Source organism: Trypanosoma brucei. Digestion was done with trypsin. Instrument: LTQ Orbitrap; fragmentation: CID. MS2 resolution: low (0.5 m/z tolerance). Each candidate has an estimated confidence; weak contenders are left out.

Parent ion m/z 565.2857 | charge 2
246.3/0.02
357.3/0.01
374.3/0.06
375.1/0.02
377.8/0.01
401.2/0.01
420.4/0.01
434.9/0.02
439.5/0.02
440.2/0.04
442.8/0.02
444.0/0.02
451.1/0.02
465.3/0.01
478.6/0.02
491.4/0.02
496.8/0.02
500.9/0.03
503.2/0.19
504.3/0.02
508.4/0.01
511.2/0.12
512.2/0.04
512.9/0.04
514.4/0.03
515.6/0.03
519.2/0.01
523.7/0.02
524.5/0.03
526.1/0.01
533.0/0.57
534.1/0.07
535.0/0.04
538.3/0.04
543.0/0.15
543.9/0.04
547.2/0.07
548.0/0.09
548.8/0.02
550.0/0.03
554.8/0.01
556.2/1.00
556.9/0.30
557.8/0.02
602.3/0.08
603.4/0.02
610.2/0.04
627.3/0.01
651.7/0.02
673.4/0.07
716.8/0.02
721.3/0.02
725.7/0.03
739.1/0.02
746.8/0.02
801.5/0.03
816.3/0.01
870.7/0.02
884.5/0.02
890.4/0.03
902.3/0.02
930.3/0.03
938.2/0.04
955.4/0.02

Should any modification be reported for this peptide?
None to report.

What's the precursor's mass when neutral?
1128.557 Da, from (m/z − 1.00728) × 2.

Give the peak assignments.
246.3 y2 +AR; 374.3 y3 +Q; 503.2 y4 +E; 602.3 y5 +V; 673.4 y6 +A; 801.5 y7 +Q; 440.2 b4-NH3; 511.2 b5-NH3; 610.2 b6-NH3; 556.2 precursor-H2O²⁺; 375.1 y3 isotope; 504.3 y4 isotope; 512.2 b5-NH3 isotope; 603.4 y5 isotope

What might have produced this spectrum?
QAEQAVEQAR
Confidence: secure, 99%

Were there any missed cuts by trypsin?
None.

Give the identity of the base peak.
m/z 556.2 corresponds to precursor-H2O²⁺, i.e. the whole peptide after loss of water.

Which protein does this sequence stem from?
EF-hand domain-containing protein (Tb11.01.3960, Q382W6), residues 282 to 291.

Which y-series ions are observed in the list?
y2, y3, y4, y5, y6 and y7.